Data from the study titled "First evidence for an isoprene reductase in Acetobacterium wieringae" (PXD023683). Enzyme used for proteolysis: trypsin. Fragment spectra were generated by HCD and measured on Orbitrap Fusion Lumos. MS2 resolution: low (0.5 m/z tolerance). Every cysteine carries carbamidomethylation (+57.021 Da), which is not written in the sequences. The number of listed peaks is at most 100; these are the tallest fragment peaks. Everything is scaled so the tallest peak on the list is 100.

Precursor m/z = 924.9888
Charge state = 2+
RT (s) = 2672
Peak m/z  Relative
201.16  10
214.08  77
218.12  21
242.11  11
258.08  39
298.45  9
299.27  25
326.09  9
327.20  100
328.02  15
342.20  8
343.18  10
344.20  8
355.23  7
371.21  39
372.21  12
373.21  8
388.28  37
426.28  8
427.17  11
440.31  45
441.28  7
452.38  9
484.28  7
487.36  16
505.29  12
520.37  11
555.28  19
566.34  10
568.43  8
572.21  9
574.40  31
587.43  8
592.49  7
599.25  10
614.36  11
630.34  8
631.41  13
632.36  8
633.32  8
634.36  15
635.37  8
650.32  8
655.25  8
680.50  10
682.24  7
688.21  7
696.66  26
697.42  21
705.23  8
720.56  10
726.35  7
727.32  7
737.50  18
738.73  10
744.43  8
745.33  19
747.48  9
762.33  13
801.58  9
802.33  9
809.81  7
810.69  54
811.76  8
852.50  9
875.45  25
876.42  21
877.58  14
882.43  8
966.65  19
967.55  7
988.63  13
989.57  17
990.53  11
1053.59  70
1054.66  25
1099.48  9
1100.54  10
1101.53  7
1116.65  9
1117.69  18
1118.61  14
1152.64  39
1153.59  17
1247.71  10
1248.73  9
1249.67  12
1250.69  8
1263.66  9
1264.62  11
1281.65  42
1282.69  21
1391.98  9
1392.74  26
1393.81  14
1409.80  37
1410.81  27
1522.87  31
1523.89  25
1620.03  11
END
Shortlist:
#1 [+43.0058]-VAIIQEVSNDYSVGLAK: favoured, 80%
#2 none of these: outside chance, 20%
Observed mass: 1847.963 Da
Annotation:
327.20 b3
214.08 b2
1053.59 y10
440.31 b4
1281.65 y12
1152.64 y11
371.21 y4-NH3
388.28 y4
1409.80 y13
574.40 y6
1522.87 y14
1410.81 y13 13C
299.27 a3
1054.66 y10 13C
1523.89 y14 13C
1282.69 y12 13C
697.42 b6
218.12 y2
966.65 y9
737.50 y7
1153.59 y11 13C
487.36 y5
372.21 y4-NH3 13C
1264.62 y12-NH3
201.16 y2-NH3
1263.66 y12-H2O
852.50 y8
568.43 b5
705.23 y13++
441.28 b4 13C
967.55 y9 13C